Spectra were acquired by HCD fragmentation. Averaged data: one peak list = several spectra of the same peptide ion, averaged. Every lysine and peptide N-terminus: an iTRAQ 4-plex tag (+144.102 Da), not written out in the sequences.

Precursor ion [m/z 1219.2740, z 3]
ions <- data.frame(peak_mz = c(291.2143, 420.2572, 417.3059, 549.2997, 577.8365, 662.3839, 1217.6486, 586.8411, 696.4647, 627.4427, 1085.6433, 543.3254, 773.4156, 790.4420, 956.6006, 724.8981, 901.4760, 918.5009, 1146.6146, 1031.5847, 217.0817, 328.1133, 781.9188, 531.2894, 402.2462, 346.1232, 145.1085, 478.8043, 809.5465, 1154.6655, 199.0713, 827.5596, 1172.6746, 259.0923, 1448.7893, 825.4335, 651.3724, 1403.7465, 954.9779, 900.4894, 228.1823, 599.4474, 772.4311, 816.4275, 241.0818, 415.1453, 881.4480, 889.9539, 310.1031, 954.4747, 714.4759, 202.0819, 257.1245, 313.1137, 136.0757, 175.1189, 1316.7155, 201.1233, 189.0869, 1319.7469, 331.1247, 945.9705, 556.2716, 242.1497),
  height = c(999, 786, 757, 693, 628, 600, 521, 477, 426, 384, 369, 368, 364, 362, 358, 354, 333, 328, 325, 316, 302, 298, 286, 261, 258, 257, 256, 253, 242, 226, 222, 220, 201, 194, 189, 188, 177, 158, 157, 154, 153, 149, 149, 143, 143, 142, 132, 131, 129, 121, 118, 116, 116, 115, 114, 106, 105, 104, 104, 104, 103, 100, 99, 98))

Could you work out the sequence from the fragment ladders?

Since the precursor at m/z 1219.2740 has charge 3+, its neutral mass is 3654.800 Da.

From a start of water plus a proton (19.018), the y ions read from the C-terminal end:
y1 291.2143: +272.1965 = K(+144.10)
y2 420.2572: +129.0429 = E
y3 549.2997: +129.0425 = E
y4 662.3839: +113.0842 = L/I
y5 790.4420: +128.0581 = Q
y6 918.5009: +128.0589 = Q
y7 1031.5847: +113.0838 = L/I
y8 1146.6146: +115.0299 = D
y9 1217.6486: +71.0340 = A
y10 1316.7155: +99.0669 = V
y11 1403.7465: +87.0310 = S
Mass difference, last y ion to MH+: 2252.06 = residues left unassigned

In the b series, reading runs from the N-terminus and begins at a proton (1.007):
b1 417.3059: +416.2986 = K(+144.10) with the terminal +144.10
b3 627.4427: +210.1368 = maybe L/I + P; order not shown
b4 714.4759: +87.0332 = S
b5 827.5596: +113.0837 = L/I
b6 956.6006: +129.0410 = E
b7 1085.6433: +129.0427 = E
b8 1172.6746: +87.0313 = S
b9 1319.7469: +147.0723 = F
b10 1448.7893: +129.0424 = E

Given the precursor mass, the b ion at 1448.7893 and the y ion at 1403.7465 break bonds that are 804.28 apart: residues left unassigned

Partial sequence: K<gap 210.1368>SLEESFE<gap 804.28>SVADLQQLEEK. Any L could be I.

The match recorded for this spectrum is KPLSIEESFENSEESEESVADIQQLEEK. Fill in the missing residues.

210.1368 = PL (calculated 210.137)
804.28 = NSEESEE (calculated 804.277)
Its calculated mass is 3654.800 Da, and the precursor gives 3654.800.

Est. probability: 0.99
Marked peaks:
291.2143  y1
420.2572  y2
549.2997  y3
662.3839  y4
790.4420  y5
918.5009  y6
1031.5847  y7
1146.6146  y8
1217.6486  y9
1316.7155  y10
1403.7465  y11
417.3059  b1
627.4427  b3
714.4759  b4
827.5596  b5
956.6006  b6
478.8043  b6^2+
1085.6433  b7
543.3254  b7^2+
1172.6746  b8
586.8411  b8^2+
1319.7469  b9
1448.7893  b10
724.8981  b10^2+
781.9188  b11^2+
825.4335  b12^2+
889.9539  b13^2+
954.4747  b14^2+
402.2462  y2-H2O
531.2894  y3-H2O
772.4311  y5-H2O
773.4156  y5-NH3
900.4894  y6-H2O
901.4760  y6-NH3
696.4647  b4-H2O
809.5465  b5-H2O
1154.6655  b8-H2O
577.8365  b8-H2O^2+
651.3724  b9-H2O^2+
816.4275  b12-H2O^2+
881.4480  b13-NH3^2+
945.9705  b14-NH3^2+
599.4474  a3
189.0869  internal-ES-CO
199.0713  internal-ES-H2O
201.1233  internal-LS
202.0819  internal-NS
217.0817  internal-ES
241.0818  internal-EE-H2O
242.1497  internal-IQ
257.1245  internal-QQ
259.0923  internal-EE
313.1137  internal-ENS-H2O
328.1133  internal-EES-H2O
331.1247  internal-ENS
346.1232  internal-EES
145.1085  whole tag
954.9779  b14^2+ 13C